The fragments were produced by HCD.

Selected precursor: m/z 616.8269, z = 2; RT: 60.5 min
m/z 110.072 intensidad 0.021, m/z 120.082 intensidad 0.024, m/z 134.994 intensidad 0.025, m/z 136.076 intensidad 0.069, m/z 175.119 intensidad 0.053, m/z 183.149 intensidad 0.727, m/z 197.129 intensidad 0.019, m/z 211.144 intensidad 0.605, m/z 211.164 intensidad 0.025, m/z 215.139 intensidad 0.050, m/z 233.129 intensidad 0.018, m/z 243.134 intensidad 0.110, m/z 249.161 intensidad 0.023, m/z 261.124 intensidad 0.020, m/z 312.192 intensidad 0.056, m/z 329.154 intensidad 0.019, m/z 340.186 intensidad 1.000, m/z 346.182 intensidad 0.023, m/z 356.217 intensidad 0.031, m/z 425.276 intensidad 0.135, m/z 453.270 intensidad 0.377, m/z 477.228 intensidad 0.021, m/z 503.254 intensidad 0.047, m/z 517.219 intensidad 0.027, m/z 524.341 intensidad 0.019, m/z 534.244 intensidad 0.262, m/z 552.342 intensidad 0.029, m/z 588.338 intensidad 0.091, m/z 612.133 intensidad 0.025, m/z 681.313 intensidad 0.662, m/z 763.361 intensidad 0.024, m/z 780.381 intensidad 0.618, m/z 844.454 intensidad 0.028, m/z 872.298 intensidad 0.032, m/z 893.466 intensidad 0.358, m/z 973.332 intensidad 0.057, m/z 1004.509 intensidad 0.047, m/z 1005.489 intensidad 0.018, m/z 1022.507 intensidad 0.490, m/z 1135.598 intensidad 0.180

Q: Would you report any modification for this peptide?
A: Nope.

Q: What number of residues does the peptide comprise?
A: It contains 11 residues.

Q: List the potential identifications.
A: PLEIVFGMNGR
Est. probability: 0.99
Next best: none close

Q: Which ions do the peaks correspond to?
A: 120.082 Imm-F, 175.119 y1, 183.149 a2, 211.144 b2, 215.139 internal-LE-CO, 243.134 internal-LE, 312.192 a3, 329.154 y3-NH3, 340.186 b3, 346.182 y3, 356.217 internal-LEI, 425.276 a4, 453.270 b4, 477.228 y4, 517.219 y5-NH3, 524.341 a5, 534.244 y5, 552.342 b5, 681.313 y6, 763.361 y7-NH3, 780.381 y7, 893.466 y8, 1005.489 y9-NH3, 1022.507 y9, 1135.598 y10

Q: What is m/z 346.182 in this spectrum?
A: For m/z 346.182, the assignment is y3: the last 3 residues (NGR), charge 1+.

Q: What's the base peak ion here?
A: The ion b3 gives the peak at m/z 340.186; it corresponds to the first 3 residues (PLE), charge 1+.